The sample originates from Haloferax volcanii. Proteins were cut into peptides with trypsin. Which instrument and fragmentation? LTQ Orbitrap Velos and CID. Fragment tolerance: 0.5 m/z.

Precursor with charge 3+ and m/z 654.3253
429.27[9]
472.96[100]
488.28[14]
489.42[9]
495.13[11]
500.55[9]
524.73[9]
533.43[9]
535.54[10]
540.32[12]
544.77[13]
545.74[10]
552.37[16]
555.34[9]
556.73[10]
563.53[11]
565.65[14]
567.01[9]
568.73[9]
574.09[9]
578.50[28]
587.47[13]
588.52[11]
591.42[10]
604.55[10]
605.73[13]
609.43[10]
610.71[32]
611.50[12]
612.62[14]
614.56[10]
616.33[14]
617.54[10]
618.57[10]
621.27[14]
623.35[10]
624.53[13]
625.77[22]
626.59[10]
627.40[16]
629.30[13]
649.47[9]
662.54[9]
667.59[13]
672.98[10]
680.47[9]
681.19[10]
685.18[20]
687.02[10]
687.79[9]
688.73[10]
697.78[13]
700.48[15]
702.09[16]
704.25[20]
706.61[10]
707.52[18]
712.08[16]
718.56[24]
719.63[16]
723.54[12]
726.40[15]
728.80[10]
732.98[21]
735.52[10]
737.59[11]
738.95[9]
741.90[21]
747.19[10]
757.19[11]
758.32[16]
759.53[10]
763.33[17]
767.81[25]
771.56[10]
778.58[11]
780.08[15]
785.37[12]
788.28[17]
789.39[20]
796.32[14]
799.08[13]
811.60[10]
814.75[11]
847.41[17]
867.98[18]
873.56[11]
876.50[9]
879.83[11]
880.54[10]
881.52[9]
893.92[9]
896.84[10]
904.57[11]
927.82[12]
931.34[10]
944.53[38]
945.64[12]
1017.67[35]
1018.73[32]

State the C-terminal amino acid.
R = arginine.

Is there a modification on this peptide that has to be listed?
No modifications to list.

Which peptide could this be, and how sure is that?
GIGRGFGLDGSPEMVQNAR
Posterior probability: 99%
Competing matches: nothing close

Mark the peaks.
472.96 [y8++]; 488.28 [y4]; 587.47 [y5]; 718.56 [y6]; 737.59 [b15++]; 847.41 [y7]; 873.56 [b9]; 944.53 [y8]; 945.64 [y8 isotope]; 1017.67 [b11]

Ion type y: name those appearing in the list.
y4, y5, y6, y7 and y8.